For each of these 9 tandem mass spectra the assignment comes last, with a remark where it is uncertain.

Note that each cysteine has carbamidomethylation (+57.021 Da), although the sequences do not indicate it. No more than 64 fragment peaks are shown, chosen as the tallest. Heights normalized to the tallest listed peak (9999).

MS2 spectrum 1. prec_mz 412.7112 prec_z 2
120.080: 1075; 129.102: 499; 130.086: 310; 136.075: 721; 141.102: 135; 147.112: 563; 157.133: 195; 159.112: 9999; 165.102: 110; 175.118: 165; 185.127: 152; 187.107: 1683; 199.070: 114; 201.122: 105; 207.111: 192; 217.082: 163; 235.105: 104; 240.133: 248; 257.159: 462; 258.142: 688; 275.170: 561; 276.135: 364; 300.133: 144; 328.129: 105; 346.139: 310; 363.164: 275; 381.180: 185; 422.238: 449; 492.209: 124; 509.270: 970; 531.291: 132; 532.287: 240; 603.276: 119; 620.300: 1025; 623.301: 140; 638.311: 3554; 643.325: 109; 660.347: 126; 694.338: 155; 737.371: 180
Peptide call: SVESFQK
How sure: confident
PTMs: none | Elemental formula: C36H57N9O13 | Precursor error: +0.3 ppm | Cleavages seen: 5 of 6 | Taxon: Caenorhabditis elegans | Measured neutral mass: 823.408 Da
Fragment ions: 120.080 Imm-F; 129.102 y(1)-H2O; 130.086 y(1)-NH3; 147.112 y(1); 159.112 a(2); 187.107 b(2); 199.070 ES-H2O internal; 207.111 SF-CO internal; 217.082 ES internal; 235.105 SF internal; 257.159 y(2)-H2O; 258.142 y(2)-NH3; 275.170 y(2); 276.135 FQ internal; 363.164 SFQ internal; 422.238 y(3); 492.209 ESFQ internal; 509.270 y(4); 620.300 y(5)-H2O; 638.311 y(5)

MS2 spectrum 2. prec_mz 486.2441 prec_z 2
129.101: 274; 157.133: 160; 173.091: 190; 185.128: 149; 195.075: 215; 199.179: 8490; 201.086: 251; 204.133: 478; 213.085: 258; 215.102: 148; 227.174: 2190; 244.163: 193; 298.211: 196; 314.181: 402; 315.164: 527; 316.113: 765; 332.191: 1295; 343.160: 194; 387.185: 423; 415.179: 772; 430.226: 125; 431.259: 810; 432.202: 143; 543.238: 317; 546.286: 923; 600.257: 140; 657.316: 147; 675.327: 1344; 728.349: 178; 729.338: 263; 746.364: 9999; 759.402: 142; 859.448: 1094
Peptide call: unidentified
Measured neutral mass: 970.474 Da

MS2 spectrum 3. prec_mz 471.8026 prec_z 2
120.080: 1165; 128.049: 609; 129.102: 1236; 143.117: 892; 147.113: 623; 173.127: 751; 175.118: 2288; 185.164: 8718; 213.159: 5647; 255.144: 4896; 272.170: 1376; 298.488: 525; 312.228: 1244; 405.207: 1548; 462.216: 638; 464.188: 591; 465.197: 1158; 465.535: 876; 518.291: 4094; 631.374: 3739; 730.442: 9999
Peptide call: LVVLLTER
How sure: fairly confident
PTMs: none | Elemental formula: C43H79N11O12 | Precursor error: -0.3 ppm | Cleavages seen: 5 of 7 | Taxon: Caenorhabditis elegans | Measured neutral mass: 941.591 Da
Fragment ions: 175.118 y(1); 185.164 a(2); 213.159 b(2); 312.228 b(3); 405.207 y(3); 518.291 y(4); 631.374 y(5); 730.442 y(6)

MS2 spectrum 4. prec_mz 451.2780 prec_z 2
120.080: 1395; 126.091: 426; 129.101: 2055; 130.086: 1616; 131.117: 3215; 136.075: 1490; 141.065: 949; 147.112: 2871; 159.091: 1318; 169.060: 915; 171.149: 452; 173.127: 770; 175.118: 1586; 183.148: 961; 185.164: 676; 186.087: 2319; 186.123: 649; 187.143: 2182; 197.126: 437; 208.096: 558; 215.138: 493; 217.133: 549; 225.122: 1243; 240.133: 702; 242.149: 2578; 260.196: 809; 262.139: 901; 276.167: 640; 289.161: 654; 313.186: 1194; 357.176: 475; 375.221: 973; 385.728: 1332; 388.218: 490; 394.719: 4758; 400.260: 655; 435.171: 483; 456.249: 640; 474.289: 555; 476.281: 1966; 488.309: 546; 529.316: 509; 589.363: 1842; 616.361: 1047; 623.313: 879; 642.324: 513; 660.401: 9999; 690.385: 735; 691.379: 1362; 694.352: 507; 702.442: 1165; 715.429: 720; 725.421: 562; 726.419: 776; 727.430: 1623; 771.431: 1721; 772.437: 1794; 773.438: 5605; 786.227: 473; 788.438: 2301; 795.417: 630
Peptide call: LQALSITR
How sure: fairly confident
PTMs: none | Elemental formula: C39H72N12O12 | Precursor error: +2.4 ppm | Cleavages seen: 5 of 7 | Measured neutral mass: 900.541 Da
Fragment ions: 175.118 y(1); 225.122 b(2)-NH3; 242.149 b(2); 276.167 y(2); 313.186 b(3); 385.728 y(7)-H2O++; 476.281 y(4); 589.363 y(5); 660.401 y(6); 727.430 b(7); 771.431 y(7)-NH3

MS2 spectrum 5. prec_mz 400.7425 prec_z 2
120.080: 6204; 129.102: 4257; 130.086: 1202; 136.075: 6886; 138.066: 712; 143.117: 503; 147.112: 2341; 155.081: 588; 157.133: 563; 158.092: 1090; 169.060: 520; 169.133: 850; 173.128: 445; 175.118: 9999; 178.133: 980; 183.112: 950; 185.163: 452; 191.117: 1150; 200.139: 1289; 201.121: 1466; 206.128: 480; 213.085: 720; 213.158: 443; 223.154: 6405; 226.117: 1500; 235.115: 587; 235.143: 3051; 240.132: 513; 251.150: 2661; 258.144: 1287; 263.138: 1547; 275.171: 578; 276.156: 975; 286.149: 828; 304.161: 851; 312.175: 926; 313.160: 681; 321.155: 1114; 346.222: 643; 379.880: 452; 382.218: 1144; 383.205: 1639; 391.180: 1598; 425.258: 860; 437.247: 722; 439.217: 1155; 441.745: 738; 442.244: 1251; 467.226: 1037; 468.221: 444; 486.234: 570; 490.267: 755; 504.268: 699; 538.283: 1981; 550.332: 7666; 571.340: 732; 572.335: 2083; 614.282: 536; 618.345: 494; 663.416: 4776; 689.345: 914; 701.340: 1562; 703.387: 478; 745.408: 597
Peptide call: no peptide assigned
Measured neutral mass: 799.470 Da

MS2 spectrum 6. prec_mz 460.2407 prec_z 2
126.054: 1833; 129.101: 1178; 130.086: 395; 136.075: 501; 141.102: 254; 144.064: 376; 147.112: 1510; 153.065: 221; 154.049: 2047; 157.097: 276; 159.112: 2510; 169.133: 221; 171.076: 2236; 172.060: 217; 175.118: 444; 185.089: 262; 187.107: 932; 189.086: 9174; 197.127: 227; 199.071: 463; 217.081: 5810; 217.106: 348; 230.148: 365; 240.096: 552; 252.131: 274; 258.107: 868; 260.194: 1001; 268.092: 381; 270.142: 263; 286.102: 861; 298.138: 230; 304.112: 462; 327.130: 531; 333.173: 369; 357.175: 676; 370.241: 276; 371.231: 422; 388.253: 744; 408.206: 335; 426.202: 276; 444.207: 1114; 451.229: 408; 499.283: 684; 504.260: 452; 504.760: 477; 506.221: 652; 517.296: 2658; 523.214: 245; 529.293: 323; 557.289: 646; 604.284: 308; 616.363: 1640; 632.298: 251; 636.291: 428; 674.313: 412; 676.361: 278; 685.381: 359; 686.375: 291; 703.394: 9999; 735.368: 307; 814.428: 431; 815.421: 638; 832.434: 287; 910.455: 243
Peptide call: SESVEQLK
How sure: confident
PTMs: none | Elemental formula: C38H66N10O16 | Precursor error: +1.1 ppm | Cleavages seen: 7 of 7 | Taxon: Caenorhabditis elegans | Measured neutral mass: 918.467 Da
Fragment ions: 129.101 y(1)-H2O; 130.086 y(1)-NH3; 147.112 y(1); 159.112 SV-CO internal; 187.107 SV internal; 189.086 a(2); 199.071 b(2)-H2O; 217.081 b(2); 240.096 EQ-H2O internal; 258.107 EQ internal; 260.194 y(2); 286.102 b(3)-H2O; 304.112 b(3); 357.175 VEQ internal; 370.241 y(3)-H2O; 371.231 y(3)-NH3; 388.253 y(3); 408.206 y(7)-NH3++; 444.207 SVEQ internal; 451.229 prec-H2O++; 499.283 y(4)-H2O; 517.296 y(4); 616.363 y(5); 685.381 y(6)-H2O; 686.375 y(6)-NH3; 703.394 y(6); 814.428 y(7)-H2O; 832.434 y(7)

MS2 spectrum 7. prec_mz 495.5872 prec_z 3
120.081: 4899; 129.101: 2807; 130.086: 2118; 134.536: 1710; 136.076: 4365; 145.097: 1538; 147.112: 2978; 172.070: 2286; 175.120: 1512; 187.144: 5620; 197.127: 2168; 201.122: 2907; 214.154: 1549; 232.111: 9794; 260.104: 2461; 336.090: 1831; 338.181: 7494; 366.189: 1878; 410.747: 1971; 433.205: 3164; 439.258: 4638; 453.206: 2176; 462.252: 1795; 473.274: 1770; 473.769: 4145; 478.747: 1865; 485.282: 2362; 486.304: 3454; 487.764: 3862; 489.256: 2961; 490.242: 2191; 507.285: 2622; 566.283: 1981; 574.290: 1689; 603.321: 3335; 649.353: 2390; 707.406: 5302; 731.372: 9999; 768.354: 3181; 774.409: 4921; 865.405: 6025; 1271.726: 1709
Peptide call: QIQHIPSDIDYR
How sure: fairly confident
PTMs: none | Elemental formula: C65H101N19O21 | Precursor error: -1.5 ppm | Cleavages seen: 6 of 11 | Taxon: Caenorhabditis elegans | Measured neutral mass: 1483.740 Da
Fragment ions: 136.076 Imm-Y; 175.120 y(1); 214.154 a(2); 338.181 y(2); 433.205 y(7)++; 453.206 y(3); 489.256 b(4)-H2O; 490.242 b(4)-NH3; 566.283 y(4); 574.290 b(10)++; 603.321 b(5)-NH3; 768.354 y(6); 865.405 y(7)

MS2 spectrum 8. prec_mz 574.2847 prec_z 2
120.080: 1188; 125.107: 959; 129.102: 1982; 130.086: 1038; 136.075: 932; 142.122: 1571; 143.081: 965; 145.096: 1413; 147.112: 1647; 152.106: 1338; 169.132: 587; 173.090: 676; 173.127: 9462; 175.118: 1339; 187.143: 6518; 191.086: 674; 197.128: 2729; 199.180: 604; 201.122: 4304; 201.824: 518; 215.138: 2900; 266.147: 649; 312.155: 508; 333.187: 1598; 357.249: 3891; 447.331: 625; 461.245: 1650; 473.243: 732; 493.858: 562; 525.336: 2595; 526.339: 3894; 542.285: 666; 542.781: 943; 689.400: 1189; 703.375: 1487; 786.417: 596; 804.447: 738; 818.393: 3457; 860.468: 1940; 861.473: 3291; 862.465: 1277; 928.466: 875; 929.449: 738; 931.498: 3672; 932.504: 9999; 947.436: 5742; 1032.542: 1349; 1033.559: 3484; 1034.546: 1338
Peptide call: SLEDELQSAR
How sure: fairly confident
PTMs: none | Elemental formula: C46H78N14O20 | Precursor error: +2.8 ppm | Cleavages seen: 6 of 9 | Taxon: Caenorhabditis elegans | Measured neutral mass: 1146.555 Da
Fragment ions: 173.127 a(2); 175.118 y(1); 201.122 b(2); 312.155 b(3)-H2O; 333.187 y(3); 461.245 y(4); 703.375 y(6); 818.393 y(7); 947.436 y(8)

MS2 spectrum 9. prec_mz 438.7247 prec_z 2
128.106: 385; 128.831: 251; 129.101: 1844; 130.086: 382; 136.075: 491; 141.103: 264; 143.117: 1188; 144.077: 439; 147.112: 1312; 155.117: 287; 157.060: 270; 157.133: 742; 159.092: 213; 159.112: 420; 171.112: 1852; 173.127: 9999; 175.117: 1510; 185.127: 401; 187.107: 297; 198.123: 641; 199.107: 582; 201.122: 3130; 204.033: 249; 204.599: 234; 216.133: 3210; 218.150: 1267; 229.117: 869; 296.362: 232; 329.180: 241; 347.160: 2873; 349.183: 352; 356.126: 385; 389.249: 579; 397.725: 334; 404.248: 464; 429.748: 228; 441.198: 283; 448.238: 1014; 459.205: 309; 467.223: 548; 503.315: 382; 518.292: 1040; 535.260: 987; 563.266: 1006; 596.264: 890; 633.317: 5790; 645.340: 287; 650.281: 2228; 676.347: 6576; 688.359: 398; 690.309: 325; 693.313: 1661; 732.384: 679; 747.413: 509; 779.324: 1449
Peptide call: unknown
Measured neutral mass: 875.435 Da

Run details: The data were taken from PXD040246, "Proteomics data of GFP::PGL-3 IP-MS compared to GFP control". Taxonomy: Caenorhabditis elegans. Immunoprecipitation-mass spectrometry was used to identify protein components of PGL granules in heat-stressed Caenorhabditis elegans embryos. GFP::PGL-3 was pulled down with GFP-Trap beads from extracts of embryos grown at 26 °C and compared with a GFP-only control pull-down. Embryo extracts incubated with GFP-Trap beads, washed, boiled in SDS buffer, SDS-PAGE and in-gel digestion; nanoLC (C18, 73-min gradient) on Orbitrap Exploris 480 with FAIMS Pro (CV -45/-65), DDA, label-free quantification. Conditions of this sample: material: embryos; treatment: heat stress (26 °C); extract: GFP-Trap immunoprecipitation. Proteins were cut into peptides with trypsin. Which instrument and fragmentation? Orbitrap Exploris 480 and HCD.